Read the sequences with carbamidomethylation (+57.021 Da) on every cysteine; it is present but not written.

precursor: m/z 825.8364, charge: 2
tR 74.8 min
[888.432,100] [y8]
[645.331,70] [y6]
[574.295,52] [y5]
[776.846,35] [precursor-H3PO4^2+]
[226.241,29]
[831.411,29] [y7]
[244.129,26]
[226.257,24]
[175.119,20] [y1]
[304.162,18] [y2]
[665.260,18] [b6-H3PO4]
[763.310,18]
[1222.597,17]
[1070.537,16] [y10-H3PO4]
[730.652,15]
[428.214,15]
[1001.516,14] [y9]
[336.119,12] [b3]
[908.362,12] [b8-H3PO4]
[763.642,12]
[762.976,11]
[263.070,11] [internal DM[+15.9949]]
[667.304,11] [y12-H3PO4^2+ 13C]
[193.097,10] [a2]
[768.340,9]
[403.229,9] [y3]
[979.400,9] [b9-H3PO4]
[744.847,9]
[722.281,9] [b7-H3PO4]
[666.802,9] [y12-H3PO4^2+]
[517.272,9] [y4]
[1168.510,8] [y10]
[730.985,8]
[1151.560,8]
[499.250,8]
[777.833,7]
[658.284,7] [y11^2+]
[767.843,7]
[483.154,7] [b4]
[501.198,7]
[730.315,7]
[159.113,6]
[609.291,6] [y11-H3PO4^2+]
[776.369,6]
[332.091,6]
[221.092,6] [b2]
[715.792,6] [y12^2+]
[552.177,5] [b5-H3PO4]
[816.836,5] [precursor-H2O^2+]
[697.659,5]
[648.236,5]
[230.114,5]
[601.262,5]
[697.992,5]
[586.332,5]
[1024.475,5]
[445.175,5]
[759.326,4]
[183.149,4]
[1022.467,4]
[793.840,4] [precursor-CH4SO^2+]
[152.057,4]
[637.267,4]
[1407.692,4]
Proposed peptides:
- GYDM[+15.9949]S[+79.9663]LGWAGNVER, 99%
Modifications: oxidation on M4 and phosphorylation on S5
Elemental formula: C67H100N19O26PS
Precursor error: +2.3 ppm
Matched intensity: 62%
Organism: Arabidopsis thaliana
Neutral mass: 1649.658 Da

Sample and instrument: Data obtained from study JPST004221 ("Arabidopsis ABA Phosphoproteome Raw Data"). Organism: Arabidopsis thaliana. Sample details: strain: Col-0; genotype: wild type; material: root; treatment: abscisic acid (ABA); dose: 50 µM; time: 0 min; extract: phosphopeptide enrichment (HAMMOC). The digestion used trypsin. Setup: Q Exactive, HCD.